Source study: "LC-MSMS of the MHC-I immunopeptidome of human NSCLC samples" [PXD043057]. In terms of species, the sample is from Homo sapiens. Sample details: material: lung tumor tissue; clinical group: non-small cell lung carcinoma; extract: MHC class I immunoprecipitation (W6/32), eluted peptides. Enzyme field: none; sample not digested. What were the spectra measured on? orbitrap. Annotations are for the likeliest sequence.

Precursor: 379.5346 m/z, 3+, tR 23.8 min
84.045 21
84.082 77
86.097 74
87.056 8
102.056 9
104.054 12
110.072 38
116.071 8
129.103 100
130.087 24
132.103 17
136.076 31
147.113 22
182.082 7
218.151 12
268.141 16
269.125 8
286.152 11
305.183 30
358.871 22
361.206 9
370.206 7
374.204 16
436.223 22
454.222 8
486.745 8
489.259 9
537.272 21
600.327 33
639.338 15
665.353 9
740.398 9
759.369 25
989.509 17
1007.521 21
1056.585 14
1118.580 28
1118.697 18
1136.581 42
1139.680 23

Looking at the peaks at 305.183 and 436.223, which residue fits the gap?
Between the peaks lies a gap of 131.040, matching methionine (M), for which the residue mass is 131.040.

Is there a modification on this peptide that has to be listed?
Modifications to report: none.

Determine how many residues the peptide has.
Length: 9 residues.

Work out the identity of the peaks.
129.103 y1-18; 84.082 imm(K-17); 600.327 b4; 305.183 y3; 130.087 y1-17; 436.223 y4; 147.113 y1; 537.272 y5; 84.045 imm(E-18); 268.141 b2-18; 104.054 imm(M); 218.151 y2; 286.152 b2; 102.056 a1; 454.222 b3-18; 269.125 b2-17; 486.745 b8-18^2

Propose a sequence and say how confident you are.
1. ERWKTMSAK [0.99]

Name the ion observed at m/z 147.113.
It is y1 at m/z 147.113: the last residue (K), charge 1+.